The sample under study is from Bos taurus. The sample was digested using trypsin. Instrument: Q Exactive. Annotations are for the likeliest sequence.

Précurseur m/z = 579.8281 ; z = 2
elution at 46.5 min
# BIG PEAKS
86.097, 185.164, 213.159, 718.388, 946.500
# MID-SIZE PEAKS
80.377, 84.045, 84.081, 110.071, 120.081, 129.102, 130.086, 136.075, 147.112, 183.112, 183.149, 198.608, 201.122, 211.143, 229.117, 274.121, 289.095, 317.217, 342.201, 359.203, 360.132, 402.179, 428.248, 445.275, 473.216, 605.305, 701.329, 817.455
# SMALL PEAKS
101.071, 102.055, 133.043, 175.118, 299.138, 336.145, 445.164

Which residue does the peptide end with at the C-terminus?
K (lysine).

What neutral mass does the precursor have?
1157.642 Da, where the mass equals 2 times (m/z − 1.00728).

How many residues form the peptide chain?
10 residues in total.

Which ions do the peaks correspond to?
84.045: imm. E-H2O, 84.081: imm. K-NH3, 86.097: imm. L/I, 101.071: imm. Q, 102.055: imm. E, 129.102: y1-H2O, 130.086: y1-NH3, 133.043: imm. C(cam), 147.112: y1, 185.164: a2, 201.122: internal VE-CO, 213.159: b2, 229.117: internal VE, 274.121: internal LC(cam), 289.095: internal C(cam)Q, 317.217: y3, 342.201: b3, 360.132: internal C(cam)QA, 402.179: internal LC(cam)Q, 428.248: y4-NH3, 445.275: y4, 473.216: internal LC(cam)QA, 605.305: y5, 718.388: y6, 817.455: y7, 946.500: y8

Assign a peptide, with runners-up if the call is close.
LVEVLC(cam)QAVK (prob. 99%)

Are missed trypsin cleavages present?
No site was missed.